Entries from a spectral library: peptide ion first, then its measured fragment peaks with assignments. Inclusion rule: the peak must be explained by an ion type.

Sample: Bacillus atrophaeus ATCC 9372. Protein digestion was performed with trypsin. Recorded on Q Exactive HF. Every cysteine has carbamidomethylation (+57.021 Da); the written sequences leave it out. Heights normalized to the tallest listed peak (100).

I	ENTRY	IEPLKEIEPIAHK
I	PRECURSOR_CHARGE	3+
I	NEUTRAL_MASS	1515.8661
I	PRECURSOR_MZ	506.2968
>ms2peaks
215.139, 100 a2; 129.102, 93 y1-H2O; 565.343, 52 y5
243.133, 49 b2; 637.877, 46 y11++; 183.149, 33 internal PL-CO
936.511, 32 y8; 110.071, 29 imm(H); 532.810, 28 y9++
147.113, 26 y1; 468.283, 23 internal EPLK; 807.468, 21 y7
130.086, 20 y1-NH3; 1064.612, 20 y9; 211.143, 20 internal PL
355.208, 19 y3; 284.172, 16 y2; 918.501, 12 y8-H2O
710.408, 12 b6
Conf.: almost certain, 99%